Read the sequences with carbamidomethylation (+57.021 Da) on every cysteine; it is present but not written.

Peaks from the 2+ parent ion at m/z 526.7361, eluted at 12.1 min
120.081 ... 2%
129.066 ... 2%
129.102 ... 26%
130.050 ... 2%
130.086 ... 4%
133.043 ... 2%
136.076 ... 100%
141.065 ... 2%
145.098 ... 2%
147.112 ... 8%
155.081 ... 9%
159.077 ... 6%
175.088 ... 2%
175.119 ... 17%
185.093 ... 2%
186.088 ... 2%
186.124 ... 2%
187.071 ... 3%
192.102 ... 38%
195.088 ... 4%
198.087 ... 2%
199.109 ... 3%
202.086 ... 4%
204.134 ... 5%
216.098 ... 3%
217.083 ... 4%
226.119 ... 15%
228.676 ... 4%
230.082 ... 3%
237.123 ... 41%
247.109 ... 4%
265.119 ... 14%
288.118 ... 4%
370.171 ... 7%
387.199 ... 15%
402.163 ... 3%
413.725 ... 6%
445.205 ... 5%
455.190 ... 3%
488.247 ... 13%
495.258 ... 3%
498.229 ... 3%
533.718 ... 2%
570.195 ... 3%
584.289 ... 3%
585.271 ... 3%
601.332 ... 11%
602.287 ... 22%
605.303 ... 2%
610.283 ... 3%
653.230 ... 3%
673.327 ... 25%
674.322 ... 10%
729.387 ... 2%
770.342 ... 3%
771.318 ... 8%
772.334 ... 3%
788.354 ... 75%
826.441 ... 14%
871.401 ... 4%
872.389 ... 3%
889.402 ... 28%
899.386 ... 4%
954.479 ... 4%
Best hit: YTDANTPDR, probability 0.99
Mods: none
Theoretical neutral mass: 1051.4571 Da
Precursor error: +0.6 ppm
Precursor neutral mass: 1051.458 Da
Order taken from the database: P7-D8
Labelled peaks:
imm Y	136.08
int. DA-28	159.08
y1	175.12
int. AN	186.09
int. DA	187.07
int. NT-18	198.09
int. TP	199.11
int. NT	216.10
int. TD	217.08
a2	237.12
b2-18	247.11
b2	265.12
int. TDA	288.12
y3-17	370.17
y3	387.20
int. TDAN	402.16
y8^2	445.21
y4	488.25
y5	602.29
y6	673.33
y7-18	770.34
y7	788.35
y8	889.40

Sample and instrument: Protein cleavage by trypsin. Fragmentation by HCD; spectra measured on Q Exactive HF.